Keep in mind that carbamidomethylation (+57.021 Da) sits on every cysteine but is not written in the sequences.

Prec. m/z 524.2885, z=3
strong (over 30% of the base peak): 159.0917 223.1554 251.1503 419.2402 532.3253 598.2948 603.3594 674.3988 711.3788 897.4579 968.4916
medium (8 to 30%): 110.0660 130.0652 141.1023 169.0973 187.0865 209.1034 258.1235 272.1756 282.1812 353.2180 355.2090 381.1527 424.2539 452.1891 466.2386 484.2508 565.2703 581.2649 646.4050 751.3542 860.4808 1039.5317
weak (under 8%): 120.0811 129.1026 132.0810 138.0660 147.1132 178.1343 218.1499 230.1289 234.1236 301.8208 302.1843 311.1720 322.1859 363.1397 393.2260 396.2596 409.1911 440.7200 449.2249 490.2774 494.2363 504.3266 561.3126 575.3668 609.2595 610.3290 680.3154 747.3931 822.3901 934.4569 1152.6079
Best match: HLPAIAAWINEHAK
Assignment confidence: high
Alternative assignments: none found
Modifications: none; Elemental formula: C73H111N21O18; Precursor error: +1.3 ppm; Intensity explained: 86%; Bonds covered: 11 of 13; Protein's organism: Sordaria macrospora; Neutral mass: 1569.844 Da; Order taken from the database: H1-L2, P3-A4
Fragment assignments: y(1)-18 129.1026 | int(PA-28) 141.1023 | y(1) 147.1132 | imm. W 159.0917 | int(PA) 169.0973 | int(HA) 209.1034 | y(2) 218.1499 | a(2) 223.1554 | int(AW-28) 230.1289 | b(2) 251.1503 | int(AW) 258.1235 | int(LPA) 282.1812 | b(6)^2 302.1843 | int(PAIA) 353.2180 | y(3) 355.2090 | int(NEH-18) 363.1397 | int(NEH) 381.1527 | b(4) 419.2402 | int(PAIAA) 424.2539 | y(7)-17^2 440.7200 | int(NEHA) 452.1891 | y(4)-18 466.2386 | y(4) 484.2508 | int(INEH) 494.2363 | a(5) 504.3266 | b(5) 532.3253 | a(6) 575.3668 | y(5)-17 581.2649 | y(5) 598.2948 | b(6) 603.3594 | a(7) 646.4050 | b(7) 674.3988 | y(6) 711.3788 | b(8) 860.4808 | y(7) 897.4579 | y(8) 968.4916 | y(9) 1039.5317 | y(10) 1152.6079

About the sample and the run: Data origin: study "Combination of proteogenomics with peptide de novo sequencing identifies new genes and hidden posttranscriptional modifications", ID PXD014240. Species of origin: Sordaria macrospora. Experimental condition: strain: R19027 (wild type); genotype: wild type; genome: PRJNA391581; material: mycelium; time: 7 days; medium: BMM liquid medium; method: trypsin digestion, pH 8. The protease here was trypsin.